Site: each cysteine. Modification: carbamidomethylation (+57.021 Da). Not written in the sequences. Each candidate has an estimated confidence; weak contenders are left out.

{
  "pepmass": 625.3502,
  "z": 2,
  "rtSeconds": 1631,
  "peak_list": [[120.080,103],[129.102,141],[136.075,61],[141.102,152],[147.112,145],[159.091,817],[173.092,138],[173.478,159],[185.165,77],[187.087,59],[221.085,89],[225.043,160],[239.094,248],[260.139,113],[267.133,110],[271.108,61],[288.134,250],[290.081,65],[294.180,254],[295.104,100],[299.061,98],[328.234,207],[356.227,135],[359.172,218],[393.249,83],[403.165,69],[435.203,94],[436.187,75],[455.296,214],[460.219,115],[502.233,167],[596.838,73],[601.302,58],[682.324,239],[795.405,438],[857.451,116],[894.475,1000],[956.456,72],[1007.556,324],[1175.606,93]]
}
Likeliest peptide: NKLVLCEVFK
How sure: 0.99
Error: -3.3 ppm | Cleavages seen: 7 of 9 | Observed mass: 1248.686 Da | Residues whose order the peaks leave open: N1-K2, C6-E7
Labelled peaks: 120.08 [imm F]; 129.10 [y1-H2O]; 147.11 [y1]; 290.08 [int CE]; 294.18 [y2]; 328.23 [a3]; 356.23 [b3]; 393.25 [y3]; 403.17 [int LCE]; 455.30 [b4]; 502.23 [int VLCE]; 682.32 [y5]; 795.41 [y6]; 857.45 [b7]; 894.48 [y7]; 1007.56 [y8]

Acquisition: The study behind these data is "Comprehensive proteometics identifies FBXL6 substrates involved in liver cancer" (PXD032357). The sample was obtained from Mus musculus. The sample: material: liver tissue; health: tumour-adjacent tissue. Protease for the digest: trypsin. Precursors were fragmented using HCD; instrument: Orbitrap Fusion.